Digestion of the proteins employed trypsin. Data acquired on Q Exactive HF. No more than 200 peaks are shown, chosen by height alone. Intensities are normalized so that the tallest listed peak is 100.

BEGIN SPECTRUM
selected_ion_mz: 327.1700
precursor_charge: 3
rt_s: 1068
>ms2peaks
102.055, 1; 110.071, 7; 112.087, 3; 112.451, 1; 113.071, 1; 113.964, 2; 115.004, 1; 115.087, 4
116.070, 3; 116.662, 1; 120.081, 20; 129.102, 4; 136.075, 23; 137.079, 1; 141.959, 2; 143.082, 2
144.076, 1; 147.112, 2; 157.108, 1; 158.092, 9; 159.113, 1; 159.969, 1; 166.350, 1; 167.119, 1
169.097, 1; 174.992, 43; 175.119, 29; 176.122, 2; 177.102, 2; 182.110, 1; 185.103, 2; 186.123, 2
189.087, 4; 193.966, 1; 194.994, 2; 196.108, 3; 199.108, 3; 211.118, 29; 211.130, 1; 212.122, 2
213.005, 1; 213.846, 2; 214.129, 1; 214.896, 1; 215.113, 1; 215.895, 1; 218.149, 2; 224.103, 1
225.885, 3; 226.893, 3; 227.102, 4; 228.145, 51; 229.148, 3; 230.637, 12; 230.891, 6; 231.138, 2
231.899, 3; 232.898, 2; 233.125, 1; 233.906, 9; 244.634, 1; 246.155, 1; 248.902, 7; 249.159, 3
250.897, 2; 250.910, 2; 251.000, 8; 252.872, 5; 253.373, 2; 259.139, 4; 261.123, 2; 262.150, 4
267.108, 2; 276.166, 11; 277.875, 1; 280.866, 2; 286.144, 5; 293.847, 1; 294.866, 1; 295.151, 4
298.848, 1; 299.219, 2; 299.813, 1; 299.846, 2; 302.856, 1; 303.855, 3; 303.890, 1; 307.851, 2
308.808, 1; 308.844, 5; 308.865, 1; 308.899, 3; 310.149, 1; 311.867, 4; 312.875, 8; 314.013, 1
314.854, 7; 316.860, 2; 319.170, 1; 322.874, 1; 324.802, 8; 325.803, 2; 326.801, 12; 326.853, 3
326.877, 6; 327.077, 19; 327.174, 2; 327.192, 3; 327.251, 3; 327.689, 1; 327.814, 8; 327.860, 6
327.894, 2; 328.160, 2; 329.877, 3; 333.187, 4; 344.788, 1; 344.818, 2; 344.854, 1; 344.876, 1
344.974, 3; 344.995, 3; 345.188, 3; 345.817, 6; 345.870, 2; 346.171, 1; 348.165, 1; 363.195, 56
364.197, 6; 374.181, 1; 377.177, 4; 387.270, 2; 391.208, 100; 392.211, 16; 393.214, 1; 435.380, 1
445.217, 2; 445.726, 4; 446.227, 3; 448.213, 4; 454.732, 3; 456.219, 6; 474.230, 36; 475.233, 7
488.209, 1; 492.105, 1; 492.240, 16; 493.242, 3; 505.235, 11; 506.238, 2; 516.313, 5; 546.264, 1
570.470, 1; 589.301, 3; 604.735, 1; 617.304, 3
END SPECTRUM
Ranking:
#1 ARYPESTR | almost certain, 99%
Monoisotopic mass: 978.4883 Da
Mass error: -0.1 ppm
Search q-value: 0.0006
Precursor neutral mass: 978.488 Da
Fragment matches: 102.06 is imm(E), 112.09 is imm(R-NH3), 136.08 is imm(Y), 137.08 is imm(Y) isotope, 157.11 is y1-H2O, 158.09 is y1-NH3, 175.12 is y1, 176.12 is y1 isotope, 189.09 is internal-ST, 196.11 is b3^2+, 199.11 is internal-PE-CO, 211.12 is b2-NH3, 212.12 is b2-NH3 isotope, 227.10 is internal-PE, 228.15 is b2, 229.15 is b2 isotope, 244.63 is b4^2+, 259.14 is y2-NH3, 261.12 is internal-YP, 276.17 is y2, 286.14 is y5-H2O^2+, 295.15 is y5^2+, 345.19 is y3-H2O, 346.17 is y3-NH3, 363.20 is y3, 364.20 is y3 isotope, 374.18 is b3-NH3, 391.21 is b3, 392.21 is b3 isotope, 393.21 is b3 2nd isotope, 445.73 is y7-H2O^2+, 446.23 is y7-H2O^2+ isotope, 454.73 is y7^2+, 474.23 is y4-H2O, 475.23 is y4-H2O isotope, 492.24 is y4, 493.24 is y4 isotope, 546.26 is internal-RYPE, 617.30 is b5